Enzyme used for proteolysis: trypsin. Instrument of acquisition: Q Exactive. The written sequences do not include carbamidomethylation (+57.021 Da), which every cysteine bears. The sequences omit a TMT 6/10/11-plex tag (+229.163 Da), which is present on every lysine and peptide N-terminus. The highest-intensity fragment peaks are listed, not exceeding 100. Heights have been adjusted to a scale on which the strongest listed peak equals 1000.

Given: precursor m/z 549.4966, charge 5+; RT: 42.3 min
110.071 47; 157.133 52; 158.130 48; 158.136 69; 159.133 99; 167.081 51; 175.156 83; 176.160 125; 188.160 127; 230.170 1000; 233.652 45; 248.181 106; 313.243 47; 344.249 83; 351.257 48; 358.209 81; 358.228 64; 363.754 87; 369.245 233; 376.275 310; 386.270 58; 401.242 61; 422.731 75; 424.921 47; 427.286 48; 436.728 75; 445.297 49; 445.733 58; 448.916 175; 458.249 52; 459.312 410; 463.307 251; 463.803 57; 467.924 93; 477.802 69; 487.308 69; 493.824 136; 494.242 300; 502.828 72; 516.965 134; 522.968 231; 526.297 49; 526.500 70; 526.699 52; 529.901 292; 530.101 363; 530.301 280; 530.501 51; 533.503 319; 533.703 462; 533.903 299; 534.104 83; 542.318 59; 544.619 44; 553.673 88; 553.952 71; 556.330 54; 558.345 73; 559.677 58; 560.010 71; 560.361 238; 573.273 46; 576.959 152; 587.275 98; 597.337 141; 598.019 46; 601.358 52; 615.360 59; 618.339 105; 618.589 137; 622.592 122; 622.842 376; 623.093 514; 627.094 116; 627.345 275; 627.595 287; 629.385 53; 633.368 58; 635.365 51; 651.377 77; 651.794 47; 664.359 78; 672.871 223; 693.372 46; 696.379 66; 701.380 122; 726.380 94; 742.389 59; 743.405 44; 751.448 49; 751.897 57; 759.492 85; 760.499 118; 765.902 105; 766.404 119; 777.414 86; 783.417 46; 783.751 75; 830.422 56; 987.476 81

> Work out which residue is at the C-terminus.
That is lysine (K).

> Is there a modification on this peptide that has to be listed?
Yes. Reportable: phosphorylation on S11.

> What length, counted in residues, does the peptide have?
It contains 15 residues.

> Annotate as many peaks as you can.
y1 at 376.275; y4^2+ at 459.312; b1 at 386.270; b4 at 743.405; b5^2+ at 436.728; b6 at 987.476; b6^2+ at 494.242; b8^2+ at 587.275; b9^2+ at 651.794; b10^2+ at 830.422; b10^3+ at 553.952; y5-H3PO4^2+ at 493.824; b2-NH3^2+ at 233.652; b3-NH3 at 597.337; b4-NH3 at 726.380; precursor-H3PO4^5+ at 529.901; intact tag at 230.170; precursor-H3PO4^5+ M+1 at 530.101; precursor-H3PO4^5+ M+2 at 530.301; precursor-H3PO4^5+ M+3 at 530.501

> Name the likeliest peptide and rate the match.
RPMEEDGEEKS(+79.97)PSKK, 90%

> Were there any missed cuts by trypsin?
2 (after K10 and K14).

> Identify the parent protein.
Interleukin enhancer-binding factor 3 (ILF3, Q12906), residues 372 to 386.

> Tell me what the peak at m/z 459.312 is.
The ion at m/z 459.312 is y4^2+, corresponding to the last 4 residues (PSKK), charge 2+.